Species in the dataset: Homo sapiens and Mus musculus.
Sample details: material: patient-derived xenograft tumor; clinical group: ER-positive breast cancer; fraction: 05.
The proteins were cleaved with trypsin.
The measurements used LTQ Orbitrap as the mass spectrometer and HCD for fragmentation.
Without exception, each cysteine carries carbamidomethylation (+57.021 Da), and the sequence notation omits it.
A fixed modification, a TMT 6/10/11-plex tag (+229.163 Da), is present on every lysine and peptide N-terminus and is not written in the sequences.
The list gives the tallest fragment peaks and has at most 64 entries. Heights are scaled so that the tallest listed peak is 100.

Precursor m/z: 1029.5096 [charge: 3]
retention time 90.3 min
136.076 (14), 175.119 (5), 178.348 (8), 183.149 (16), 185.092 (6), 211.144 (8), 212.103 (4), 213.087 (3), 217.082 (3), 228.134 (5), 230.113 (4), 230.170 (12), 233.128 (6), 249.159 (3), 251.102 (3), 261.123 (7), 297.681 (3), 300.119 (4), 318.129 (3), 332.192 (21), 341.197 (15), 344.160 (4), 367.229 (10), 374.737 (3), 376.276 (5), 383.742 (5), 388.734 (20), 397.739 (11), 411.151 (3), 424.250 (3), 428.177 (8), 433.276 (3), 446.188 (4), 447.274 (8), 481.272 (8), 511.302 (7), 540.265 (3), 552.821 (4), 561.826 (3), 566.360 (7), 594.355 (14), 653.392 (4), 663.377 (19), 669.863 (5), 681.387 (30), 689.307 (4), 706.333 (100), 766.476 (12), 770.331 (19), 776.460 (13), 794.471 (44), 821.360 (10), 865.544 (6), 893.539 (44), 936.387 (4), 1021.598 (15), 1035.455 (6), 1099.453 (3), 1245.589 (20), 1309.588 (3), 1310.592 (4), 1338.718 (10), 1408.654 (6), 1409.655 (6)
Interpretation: HGGLSLVQTTDYIYPIVDDPYM(ox)MGR (prob. 50%); alternatively HGGLSLVQTTDYIYPIVDDPYMM(ox)GR (prob. 45%)
The site of the modification is ambiguous.
Observed mass: 3085.507 Da
Marked peaks (best match):
ion	m/z
immonium Y	136.076
y1+	175.119
internal-PI-CO	183.149
internal-DP-CO	185.092
internal-PI	211.144
internal-QT-H2O	212.103
internal-DP	213.087
internal-TD	217.082
internal-VQ	228.134
internal-QT	230.113
whole tag	230.170
internal-YP-CO	233.128
internal-YP	261.123
b4++	297.681
internal-TTD-H2O	300.119
internal-TTD	318.129
b5-H2O++	332.192
b5++	341.197
b1+	367.229
b6-H2O++	388.734
b6++	397.739
b2+	424.250
internal-QTTD	446.188
b7++	447.274
b3+	481.272
b8++	511.302
internal-PIVDD	540.265
b9-H2O++	552.821
b9++	561.826
a4+	566.360
b4+	594.355
a5+	653.392
b5-H2O+	663.377
b11++	669.863
b5+	681.387
y6-CH4SO+	706.333
a6+	766.476
y6+	770.331
b6-H2O+	776.460
b6+	794.471
y7-CH4SO+	821.360
a7+	865.544
b7+	893.539
y8-CH4SO+	936.387
b8+	1021.598
y9-CH4SO+	1035.455
y9+	1099.453
y11-CH4SO+	1245.589
y11+	1309.588
y11+ isotope	1310.592
b11+	1338.718
y12-CH4SO+	1408.654
y12-CH4SO+ isotope	1409.655